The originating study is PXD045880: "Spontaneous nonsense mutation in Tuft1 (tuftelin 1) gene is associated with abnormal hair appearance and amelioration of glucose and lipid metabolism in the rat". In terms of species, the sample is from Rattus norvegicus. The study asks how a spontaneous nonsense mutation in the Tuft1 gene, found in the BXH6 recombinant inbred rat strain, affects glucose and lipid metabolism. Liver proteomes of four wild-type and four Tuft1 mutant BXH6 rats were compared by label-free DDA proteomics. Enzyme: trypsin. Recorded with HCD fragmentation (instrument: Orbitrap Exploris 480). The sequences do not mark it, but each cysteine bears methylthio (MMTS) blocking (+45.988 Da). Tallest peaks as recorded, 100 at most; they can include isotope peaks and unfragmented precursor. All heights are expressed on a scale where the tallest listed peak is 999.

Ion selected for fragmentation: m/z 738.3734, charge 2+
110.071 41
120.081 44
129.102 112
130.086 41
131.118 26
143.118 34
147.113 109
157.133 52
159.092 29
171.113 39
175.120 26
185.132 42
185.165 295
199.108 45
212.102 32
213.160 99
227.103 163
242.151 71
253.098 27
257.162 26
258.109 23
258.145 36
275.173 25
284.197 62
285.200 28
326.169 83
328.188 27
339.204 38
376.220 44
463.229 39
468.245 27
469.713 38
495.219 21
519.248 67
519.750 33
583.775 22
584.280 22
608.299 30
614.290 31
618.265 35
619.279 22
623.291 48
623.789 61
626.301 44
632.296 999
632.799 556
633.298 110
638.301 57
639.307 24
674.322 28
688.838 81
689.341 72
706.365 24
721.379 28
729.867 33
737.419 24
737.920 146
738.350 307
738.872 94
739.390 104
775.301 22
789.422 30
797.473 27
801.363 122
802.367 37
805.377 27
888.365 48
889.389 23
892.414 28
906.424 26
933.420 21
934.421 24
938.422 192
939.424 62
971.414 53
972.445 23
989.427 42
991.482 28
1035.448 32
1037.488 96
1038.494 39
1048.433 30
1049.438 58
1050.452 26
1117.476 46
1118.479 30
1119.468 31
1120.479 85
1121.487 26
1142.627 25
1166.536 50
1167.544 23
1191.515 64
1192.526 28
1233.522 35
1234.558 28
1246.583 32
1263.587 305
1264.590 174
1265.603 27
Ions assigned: y_1 +K 147.113, y_2 +Q 275.173, y_3 +T 376.220, y_5 +CL 638.301, y_6 +Y 801.363, y_7 +H 938.422, y_7 2+ 469.713, y_8 +V 1037.488, y_8 2+ 519.248, y_9 +E 1166.536, y_9 2+ 583.775, y_10 +P 1263.587, y_10 2+ 632.296, y_11 2+ +L 688.838, b_2 +VL 213.160, y_1-H2O 129.102, y_1-NH3 130.086, y_2-H2O 257.162, y_2-NH3 258.145, y_10-H2O 2+ 623.291, y_10-NH3 2+ 623.789, a_2 185.165, p-NH3 2+ 729.867, int(PE-CO) 199.108, int(PE) 227.103, int(PEV) 326.169, int(PEVH) 463.229, imm H 110.071, y_8 2+ isotope 519.750, y_9 2+ isotope 584.280, y_10 2+ isotope 632.799, y_10 2+ 2nd isotope 633.298, y_5 isotope 639.307, y_11 2+ isotope 689.341, y_6 isotope 802.367, y_7 isotope 939.424, y_8 isotope 1038.494, y_9 isotope 1167.544, y_10 isotope 1264.590, y_10 2nd isotope 1265.603
Call: VLPEVHYCLTQK
Probability correct: 99%
PTMs: only the fixed ones
Molecular formula: C66H106N16O18S2
Calculated mass: 1474.7312 Da
Share of listed intensity explained: 64%
Taxon: Rattus norvegicus
Observed mass: 1474.732 Da
Residues the ladder does not order: C8-L9